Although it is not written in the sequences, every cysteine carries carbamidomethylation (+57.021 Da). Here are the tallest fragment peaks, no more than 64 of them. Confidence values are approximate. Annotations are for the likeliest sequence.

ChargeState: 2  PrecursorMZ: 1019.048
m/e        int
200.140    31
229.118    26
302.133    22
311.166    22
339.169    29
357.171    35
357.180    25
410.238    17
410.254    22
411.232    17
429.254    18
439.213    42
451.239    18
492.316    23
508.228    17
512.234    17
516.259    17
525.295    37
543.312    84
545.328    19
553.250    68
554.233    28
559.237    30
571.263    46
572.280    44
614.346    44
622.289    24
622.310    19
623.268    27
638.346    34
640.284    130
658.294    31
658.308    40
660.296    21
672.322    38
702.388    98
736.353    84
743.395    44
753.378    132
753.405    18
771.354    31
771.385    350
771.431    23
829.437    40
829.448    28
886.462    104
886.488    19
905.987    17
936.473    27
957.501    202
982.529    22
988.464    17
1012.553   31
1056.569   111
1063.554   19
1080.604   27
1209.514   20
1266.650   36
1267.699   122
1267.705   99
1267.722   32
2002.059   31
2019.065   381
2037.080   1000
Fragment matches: 543.31 -> y5; 614.35 -> y6; 829.44 -> y8; 886.46 -> y9; 957.50 -> y10; 1056.57 -> y11; 357.18 -> b3; 571.26 -> b5; 658.31 -> b6; 771.39 -> b7; 1080.60 -> b10; 525.30 -> y5-H2O; 339.17 -> b3-H2O; 439.21 -> b4-NH3; 640.28 -> b6-H2O; 753.38 -> b7-H2O; 1063.55 -> b10-NH3; 200.14 -> a2; 743.40 -> a7; 2037.08 -> parent; 302.13 -> internal-VDS
ID: QVEVDSLPIVAGQSAPDIAK (confident, 99%)
Modified residues: none; Elemental formula: C89H149N23O31; Calculated mass: 2036.0790 Da; Explained intensity: 59%; Cleavages seen: 10 of 19; Source protein: Signal recognition particle protein (srp, A0A0H3CCF4); Taxon: Caulobacter vibrioides; Measured neutral mass: 2036.081 Da; Residues the ladder does not order: Q1-E3, V4-D5, P8-I9, Q13-S14, P16-K20

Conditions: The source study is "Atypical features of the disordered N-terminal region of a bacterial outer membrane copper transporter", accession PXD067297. The sample was obtained from Caulobacter vibrioides NA1000. The sample was digested using trypsin. Instrument used: timsTOF Pro.